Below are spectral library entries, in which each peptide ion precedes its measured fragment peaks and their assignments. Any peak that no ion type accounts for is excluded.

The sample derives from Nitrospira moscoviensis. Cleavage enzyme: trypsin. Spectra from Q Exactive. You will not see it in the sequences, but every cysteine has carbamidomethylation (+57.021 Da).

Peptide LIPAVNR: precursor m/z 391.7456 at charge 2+
<pre>
70.07 <59> (P immonium)
72.08 <12> (V immonium)
86.10 <100> (L/I immonium)
141.10 <13> (internal-PA-28)
169.10 <11> (internal-PA)
175.12 <17> (y1)
199.18 <52> (a2)
268.16 <4> (internal-PAV)
278.66 <35> (y5^2+)
289.16 <4> (y2)
388.23 <17> (y3)
459.26 <31> (y4)
556.32 <42> (y5)
</pre>
Match confidence: very strong, 98%

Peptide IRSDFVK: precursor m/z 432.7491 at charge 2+
<pre>
60.05 <3> (S immonium)
72.08 <100> (V immonium)
84.08 <49> (K-17 immonium)
86.10 <17> (L/I immonium)
101.11 <2> (K immonium)
112.09 <2> (R-17 immonium)
120.08 <28> (F immonium)
129.10 <50> (y1-18)
130.09 <62> (y1-17)
147.11 <66> (y1)
236.63 <6> (b4^2+)
246.18 <6> (y2)
253.16 <7> (b2-17)
270.19 <2> (b2)
393.25 <4> (y3)
455.23 <1> (b4-17)
472.25 <68> (b4)
591.32 <6> (a5)
619.32 <58> (b5)
690.39 <20> (a6)
718.39 <11> (b6)
</pre>
Match confidence: strong, 85%

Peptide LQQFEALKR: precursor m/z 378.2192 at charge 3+
<pre>
84.04 <19> (E-18 immonium)
84.08 <16> (K-17 immonium)
86.10 <100> (L/I immonium)
102.05 <9> (E immonium)
120.08 <24> (F immonium)
175.12 <25> (y1)
299.69 <6> (y5-18^2+)
303.21 <7> (y2)
382.23 <5> (y6^2+)
416.30 <8> (y3)
437.25 <8> (y7-18^2+)
437.74 <11> (y7-17^2+)
487.33 <19> (y4)
501.27 <12> (y8-18^2+)
598.36 <4> (y5-18)
616.37 <15> (y5)
763.43 <9> (y6)
</pre>
Match confidence: very strong, 99%